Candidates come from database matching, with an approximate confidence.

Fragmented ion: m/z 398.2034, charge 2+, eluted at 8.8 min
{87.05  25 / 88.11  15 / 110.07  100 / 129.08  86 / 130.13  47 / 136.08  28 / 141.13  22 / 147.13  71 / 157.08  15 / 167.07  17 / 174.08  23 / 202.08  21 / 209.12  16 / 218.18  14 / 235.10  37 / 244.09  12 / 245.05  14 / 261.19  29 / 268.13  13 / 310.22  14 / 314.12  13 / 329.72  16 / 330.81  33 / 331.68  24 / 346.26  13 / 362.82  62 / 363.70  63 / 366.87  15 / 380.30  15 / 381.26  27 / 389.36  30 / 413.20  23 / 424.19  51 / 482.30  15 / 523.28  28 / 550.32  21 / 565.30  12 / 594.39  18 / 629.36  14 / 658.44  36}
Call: NSAVYNK (98%)
Formula: C34H54N10O12 | Theoretical neutral mass: 794.3923 Da | Mass error: -0.0 ppm | Matched intensity: 38% | Cleavages seen: 5 of 6 | Organism: Ruminiclostridium cellulolyticum
Identified fragments: {"y(1)-H2O": 129.08, "y(1)": 147.13, "y(3)": 424.19, "prec-H2O++": 389.36, "y(2)": 261.19, "y(4)": 523.28, "imm. Y": 136.08, "a(1)": 87.05, "a(2)": 174.08, "b(2)": 202.08, "y(5)": 594.39, "a(3)": 245.05, "y(2)-NH3": 244.09}

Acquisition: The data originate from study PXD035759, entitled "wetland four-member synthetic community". Experimental condition: organism: Ruminiclostridium cellulolyticum + Desulfovibrio vulgaris + Methanospirillum hungatei + Methanosaeta concilii; strain: H10 + Hildenborough + JF-1 + GP6; material: cells (quad-culture cell pellet); medium: modified VM medium with 10 g/L cellulose. Digestion of the proteins employed trypsin. These are HCD spectra acquired on LTQ Orbitrap Elite. Expect fragment mass errors of up to 0.5 m/z.